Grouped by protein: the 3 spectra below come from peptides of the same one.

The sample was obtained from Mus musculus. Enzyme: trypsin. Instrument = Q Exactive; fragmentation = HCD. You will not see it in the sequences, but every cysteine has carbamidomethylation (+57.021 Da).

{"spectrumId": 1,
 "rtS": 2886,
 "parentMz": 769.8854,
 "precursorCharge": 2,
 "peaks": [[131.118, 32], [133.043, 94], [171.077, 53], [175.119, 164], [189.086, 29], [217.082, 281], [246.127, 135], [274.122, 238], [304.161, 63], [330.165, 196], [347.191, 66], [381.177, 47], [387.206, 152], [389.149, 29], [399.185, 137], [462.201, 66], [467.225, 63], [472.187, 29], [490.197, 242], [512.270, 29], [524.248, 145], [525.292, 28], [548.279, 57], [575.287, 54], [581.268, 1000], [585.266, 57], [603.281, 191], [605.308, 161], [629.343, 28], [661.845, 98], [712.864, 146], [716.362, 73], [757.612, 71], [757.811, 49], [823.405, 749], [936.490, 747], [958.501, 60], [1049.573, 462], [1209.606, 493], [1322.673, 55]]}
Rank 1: TDICLLK[GG]GGYER [0.99]
Peaks accounted for: 175.119: y1 +R, 304.161: y2 +E, 467.225: y3 +Y, 524.248: y4 +G, 581.268: y5 +G, 823.405: y6 +K[GG], 936.490: y7 +L, 1049.573: y8 +L, 525.292: y8^2, 1209.606: y9 +C, 605.308: y9^2, 661.845: y10^2 +I, 217.082: b2 +TD, 330.165: b3 +I, 490.197: b4 +C, 603.281: b5 +L, 716.362: b6 +L, 958.501: b7 +K[GG], 472.187: b4-18, 585.266: b5-18, 189.086: a2, 462.201: a4, 575.287: a5, 246.127: int(IC-28), 274.122: int(IC), 387.206: int(ICL), 389.149: int(DIC), 629.343: int(CLLK[GG]), 133.043: immonium C(cam)

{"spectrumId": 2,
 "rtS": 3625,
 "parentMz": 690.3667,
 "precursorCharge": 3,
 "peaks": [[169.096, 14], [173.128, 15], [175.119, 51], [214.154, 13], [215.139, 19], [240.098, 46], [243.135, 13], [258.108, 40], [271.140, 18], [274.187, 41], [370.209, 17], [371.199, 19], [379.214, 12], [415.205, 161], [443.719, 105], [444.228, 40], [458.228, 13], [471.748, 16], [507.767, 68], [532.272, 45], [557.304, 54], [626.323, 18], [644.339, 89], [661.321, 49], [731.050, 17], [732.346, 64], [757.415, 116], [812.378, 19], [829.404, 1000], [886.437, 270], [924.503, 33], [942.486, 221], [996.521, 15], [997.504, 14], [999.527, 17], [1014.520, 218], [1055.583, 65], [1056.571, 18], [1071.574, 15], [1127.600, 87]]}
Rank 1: AK[GG]GSVSLEQILPAEEEVR [0.99]
Peaks accounted for: 175.119: y1 +R, 274.187: y2 +V, 532.272: y4 +EE, 661.321: y5 +E, 732.346: y6 +A, 829.404: y7 +P, 415.205: y7^2, 942.486: y8 +L, 471.748: y8^2, 1055.583: y9 +I, 999.527: y17^2, 371.199: b3 +AK[GG]G, 557.304: b5 +SV, 644.339: b6 +S, 757.415: b7 +L, 379.214: b7^2, 1014.520: b9 +EQ, 507.767: b9^2, 1127.600: b10 +I, 812.378: y7-17, 626.323: b6-18, 370.209: b7-18^2, 997.504: b9-17, 169.096: int(PA), 215.139: int(LE-28), 240.098: int(EQ-18), 243.135: int(LE), 258.108: int(EQ)

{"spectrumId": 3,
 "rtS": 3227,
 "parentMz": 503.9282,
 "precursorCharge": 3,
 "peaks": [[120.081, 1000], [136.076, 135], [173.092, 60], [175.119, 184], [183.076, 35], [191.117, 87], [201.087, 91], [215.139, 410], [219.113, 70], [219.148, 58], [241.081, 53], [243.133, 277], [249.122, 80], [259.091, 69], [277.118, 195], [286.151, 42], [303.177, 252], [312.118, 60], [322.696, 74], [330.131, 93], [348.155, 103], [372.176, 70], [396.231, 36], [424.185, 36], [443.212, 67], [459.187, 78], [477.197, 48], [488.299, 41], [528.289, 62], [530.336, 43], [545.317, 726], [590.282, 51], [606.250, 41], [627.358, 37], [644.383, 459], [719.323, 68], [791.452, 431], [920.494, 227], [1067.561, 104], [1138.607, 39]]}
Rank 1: LEEAFEFVK[GG]QR [0.99]
Peaks accounted for: 175.119: y1 +R, 303.177: y2 +Q, 545.317: y3 +K[GG], 644.383: y4 +V, 322.696: y4^2, 791.452: y5 +F, 396.231: y5^2, 920.494: y6 +E, 1067.561: y7 +F, 1138.607: y8 +A, 243.133: b2 +LE, 372.176: b3 +E, 443.212: b4 +A, 590.282: b5 +F, 719.323: b6 +E, 286.151: y2-17, 528.289: y3-17, 627.358: y4-17, 215.139: a2, 173.092: int(EA-28), 183.076: int(EA-18), 191.117: int(AF-28), 201.087: int(EA), 219.113: int(AF), 241.081: int(EE-18), 249.122: int(FE-28), 259.091: int(EE), 277.118: int(FE), 312.118: int(EEA-18), 330.131: int(EEA), 348.155: int(EAF), 424.185: int(FEF), 477.197: int(EEAF), 120.081: immonium F

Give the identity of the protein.
Dual specificity protein phosphatase 4 (Dusp4, Q8BFV3).

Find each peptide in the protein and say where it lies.
AKGSVSLEQILPAEEEVR (81-98), TDICLLKGGYER (142-153), LEEAFEFVKQR (307-317).

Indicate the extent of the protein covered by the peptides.
The protein has 398 residues and they cover 41 of them (10%).